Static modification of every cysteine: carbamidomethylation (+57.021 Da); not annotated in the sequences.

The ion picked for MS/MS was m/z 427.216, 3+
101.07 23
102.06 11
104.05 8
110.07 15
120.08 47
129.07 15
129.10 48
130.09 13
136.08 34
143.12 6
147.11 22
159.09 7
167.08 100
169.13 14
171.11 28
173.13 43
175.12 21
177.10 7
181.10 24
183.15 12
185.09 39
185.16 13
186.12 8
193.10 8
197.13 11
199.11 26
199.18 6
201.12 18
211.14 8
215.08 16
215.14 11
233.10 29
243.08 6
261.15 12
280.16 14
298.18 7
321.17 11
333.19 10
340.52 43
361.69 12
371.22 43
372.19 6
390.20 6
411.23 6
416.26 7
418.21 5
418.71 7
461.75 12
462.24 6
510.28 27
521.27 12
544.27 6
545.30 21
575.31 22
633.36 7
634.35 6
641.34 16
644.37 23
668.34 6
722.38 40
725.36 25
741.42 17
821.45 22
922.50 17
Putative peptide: EMPTVFGKENK
Match probability: 0.99
Not ruled out: -
Modified residues: none
Calculated monoisotopic mass: 1278.6278 Da
Backbone bonds with an ion: 8 of 10
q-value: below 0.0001
Species: Mus musculus
Residues whose order the peaks leave open: E1-M2, G7-K8
Fragment assignments: 102.06 [a1] | 104.05 [immonium M] | 120.08 [immonium F] | 129.10 [y1-H2O] | 130.09 [y1-NH3] | 147.11 [y1] | 233.10 [a2] | 243.08 [b2-H2O] | 261.15 [y2] | 280.16 [internal-PTV-H2O] | 298.18 [internal-PTV] | 333.19 [internal-FGK] | 340.52 [y9 3+] | 361.69 [y6 2+] | 372.19 [y3-H2O] | 390.20 [y3] | 411.23 [y7 2+] | 461.75 [y8 2+] | 510.28 [y9 2+] | 575.31 [y5] | 722.38 [y6] | 821.45 [y7] | 922.50 [y8]

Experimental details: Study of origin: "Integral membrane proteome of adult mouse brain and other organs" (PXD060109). Species: Mus musculus. Conditions of this sample: genotype: wild type; material: lung; extract: integral membrane fraction (carbonate-extracted); time: adult. The enzyme used for digestion was trypsin.